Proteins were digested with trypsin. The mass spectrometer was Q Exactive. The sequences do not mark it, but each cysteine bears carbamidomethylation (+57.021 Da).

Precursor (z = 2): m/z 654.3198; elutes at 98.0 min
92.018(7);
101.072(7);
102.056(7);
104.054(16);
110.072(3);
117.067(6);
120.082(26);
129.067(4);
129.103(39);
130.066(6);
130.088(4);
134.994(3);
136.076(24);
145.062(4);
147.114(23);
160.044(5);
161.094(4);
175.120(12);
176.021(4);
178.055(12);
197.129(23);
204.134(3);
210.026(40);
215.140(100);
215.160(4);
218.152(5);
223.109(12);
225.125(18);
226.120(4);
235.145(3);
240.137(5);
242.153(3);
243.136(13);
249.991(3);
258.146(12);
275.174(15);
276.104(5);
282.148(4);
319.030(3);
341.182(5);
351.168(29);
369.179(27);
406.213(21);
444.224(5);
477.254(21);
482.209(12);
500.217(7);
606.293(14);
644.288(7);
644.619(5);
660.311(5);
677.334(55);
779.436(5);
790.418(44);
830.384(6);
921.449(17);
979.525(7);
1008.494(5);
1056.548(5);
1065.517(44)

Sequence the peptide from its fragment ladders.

Neutral precursor mass: 1306.625 Da, from m/z 654.3198 at charge 2+.

Here is the y series, read from the C-terminus and starting from water plus a proton (19.018):
y1 147.114: +128.096 = K
y2 275.174: +128.060 = Q
y3 406.213: +131.039 = M
y4 477.254: +71.041 = A
y5 606.293: +129.039 = E
y6 677.334: +71.041 = A
y7 790.418: +113.084 = L/I
y8 921.449: +131.031 = M
y9 1008.494: +87.045 = S
y10 1065.517: +57.023 = G
From: last y ion; to: whole peptide (MH+); difference: 242.12 = possibly E + L/I, or N + Q (order not shown)

Result: [gap 242.12]GSMLAEAMQK, incomplete where a mass is shown. L stands for leucine or isoleucine, which have the same mass.

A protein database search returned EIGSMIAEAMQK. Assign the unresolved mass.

- EI: calculated 242.127, observed 242.12
The peptide's calculated mass is 1306.626 Da.

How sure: 0.99
Peak assignments:
| m/z | ion |
|---|---|
| 215.140 | a2 |
| 677.334 | y6 |
| 790.418 | y7 |
| 1065.517 | y10 |
| 129.103 | y1-H2O |
| 369.179 | b4-H2O |
| 147.114 | y1 |
| 477.254 | y4 |
| 406.213 | y3 |
| 225.125 | b2-H2O |
| 921.449 | y8 |
| 104.054 | imm. M |
| 275.174 | y2 |
| 606.293 | y5 |
| 243.136 | b2 |
| 258.146 | y2-NH3 |
| 101.072 | imm. Q |
| 102.056 | a1 |
| 500.217 | b5-H2O |
| 117.067 | internal GS-CO |
| 660.311 | y6-NH3 |
| 276.104 | internal GSM |
| 1008.494 | y9 |
| 130.088 | y1-NH3 |
| 145.062 | internal GS |
| 282.148 | b3-H2O |